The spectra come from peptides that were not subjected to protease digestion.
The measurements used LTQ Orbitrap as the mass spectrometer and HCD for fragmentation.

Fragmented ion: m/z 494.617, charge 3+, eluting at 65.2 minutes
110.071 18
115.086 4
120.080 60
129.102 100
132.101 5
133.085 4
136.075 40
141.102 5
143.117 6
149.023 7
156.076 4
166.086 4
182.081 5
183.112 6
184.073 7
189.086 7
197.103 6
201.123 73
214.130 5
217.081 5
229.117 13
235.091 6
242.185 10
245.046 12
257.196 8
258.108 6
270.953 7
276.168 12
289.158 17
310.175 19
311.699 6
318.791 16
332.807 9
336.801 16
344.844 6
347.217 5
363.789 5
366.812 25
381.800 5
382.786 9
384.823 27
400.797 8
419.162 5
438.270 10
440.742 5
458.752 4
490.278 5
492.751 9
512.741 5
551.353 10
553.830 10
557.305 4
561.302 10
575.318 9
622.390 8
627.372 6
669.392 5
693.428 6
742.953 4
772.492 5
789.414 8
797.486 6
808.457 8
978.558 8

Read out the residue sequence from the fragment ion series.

Precursor neutral mass is 1480.829 Da (m/z 494.617, charge state 3+).

y series, read from the C-terminus, beginning at water plus a proton (19.018):
y1 182.081: +163.063 = Y
y2 310.175: +128.094 = K
y3 438.270: +128.095 = K
y4 551.353: +113.083 = L/I
y5 622.390: +71.037 = A
y6 693.428: +71.038 = A
y7 808.457: +115.029 = D
y9 978.558: +170.101 = maybe A + V, or G + L/I; order not shown
The last y ion falls 503.28 short of MH+, which corresponds to unidentified residues

Reading from the N-terminal end, the b series starts at a proton (1.007):
b2 229.117: +228.110 = maybe D + L/I, or E + V, or M + P; order not shown
b 575.318: +346.201 = unidentified residues
b 789.414: +214.096 = maybe D + V; order not shown

From b 229.117, y 978.558 and the neutral mass: 275.17 = maybe F + K; order not shown
From b 575.318, y 978.558 and the neutral mass: 71.03 = A
From b 575.318, y 808.457 and the neutral mass: 99.07 = V

Reading, N- to C-terminus: <228.110><275.17>AVDAALKKY (unresolved stretches are given as masses). Any L could be I.

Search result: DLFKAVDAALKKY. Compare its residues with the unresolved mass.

The gap of 228.110 is DL, calculated 228.111.
The gap of 275.17 is FK, calculated 275.163.
The peptide's calculated mass is 1480.829 Da.

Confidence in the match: 99%
Assigned peaks: 120.080 imm F | 136.075 imm Y | 182.081 y_1 | 201.123 a_2 | 229.117 b_2 | 258.108 int DAA | 310.175 y_2 | 311.699 y_5++ | 347.217 y_6++ | 438.270 y_3 | 551.353 y_4 | 553.830 y_10++ | 557.305 b_5-H2O | 575.318 b_5 | 622.390 y_5 | 693.428 y_6 | 789.414 b_7 | 808.457 y_7 | 978.558 y_9